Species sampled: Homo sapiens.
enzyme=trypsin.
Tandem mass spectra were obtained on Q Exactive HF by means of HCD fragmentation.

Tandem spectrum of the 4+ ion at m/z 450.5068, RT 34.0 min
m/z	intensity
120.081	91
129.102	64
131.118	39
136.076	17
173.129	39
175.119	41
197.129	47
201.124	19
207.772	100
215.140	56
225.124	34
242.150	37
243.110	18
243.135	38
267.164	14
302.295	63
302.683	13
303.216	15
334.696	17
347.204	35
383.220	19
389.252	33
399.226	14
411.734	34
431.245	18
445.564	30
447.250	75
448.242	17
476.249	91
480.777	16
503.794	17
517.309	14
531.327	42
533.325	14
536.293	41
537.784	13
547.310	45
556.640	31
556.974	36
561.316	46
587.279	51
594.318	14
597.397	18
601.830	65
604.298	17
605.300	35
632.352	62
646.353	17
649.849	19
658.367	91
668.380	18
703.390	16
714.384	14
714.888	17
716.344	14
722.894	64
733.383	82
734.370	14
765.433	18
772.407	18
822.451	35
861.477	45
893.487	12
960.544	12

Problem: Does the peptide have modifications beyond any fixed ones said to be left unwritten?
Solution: No, none to report.

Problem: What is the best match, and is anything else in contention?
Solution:
* IQLELNQVKSEVDRK 99%

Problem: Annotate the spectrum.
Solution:
  303.216 y2
  517.309 y4
  646.353 y5
  733.383 y6
  861.477 y7
  431.245 y7^2+
  960.544 y8
  480.777 y8^2+
  601.830 y10^2+
  658.367 y11^2+
  722.894 y12^2+
  242.150 b2
  129.102 y1-H2O
  536.293 y9-NH3^2+
  649.849 y11-NH3^2+
  714.384 y12-NH3^2+
  225.124 b2-NH3
  714.888 y12-NH3^2+ 13C

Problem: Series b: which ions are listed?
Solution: b2.